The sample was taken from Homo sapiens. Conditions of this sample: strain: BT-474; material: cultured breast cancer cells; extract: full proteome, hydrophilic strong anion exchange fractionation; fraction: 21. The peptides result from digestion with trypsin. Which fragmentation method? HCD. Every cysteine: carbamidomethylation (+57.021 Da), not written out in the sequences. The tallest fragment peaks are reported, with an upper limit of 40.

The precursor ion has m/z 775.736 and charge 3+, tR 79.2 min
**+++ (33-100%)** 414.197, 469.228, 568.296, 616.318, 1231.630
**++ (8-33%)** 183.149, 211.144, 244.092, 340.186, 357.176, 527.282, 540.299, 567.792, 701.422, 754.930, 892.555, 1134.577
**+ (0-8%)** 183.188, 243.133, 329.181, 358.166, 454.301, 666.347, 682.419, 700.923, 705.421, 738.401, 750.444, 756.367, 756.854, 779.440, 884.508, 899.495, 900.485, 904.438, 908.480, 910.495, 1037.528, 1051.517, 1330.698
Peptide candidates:
- (+43.01)-AELGIPLEEVPPEEINYLTR	confident, 99%
Modified residues: carbamylation on the N-terminus | Molecular formula: C104H165N25O35 | Bond coverage: 10 of 19 | Organism: Homo sapiens
Fragment assignments: 779.440 is y6+; 908.480 is y7+; 1037.528 is y8+; 1134.577 is y9+; 567.792 is y9++; 1231.630 is y10+; 616.318 is y10++; 1330.698 is y11+; 244.092 is b2+; 357.176 is b3+; 414.197 is b4+; 527.282 is b5+; 329.181 is a3+; 183.149 is int IP-CO; 211.144 is int IP; 243.133 is int EL; 340.186 is int PLE; 469.228 is int PLEE; 568.296 is int PLEEV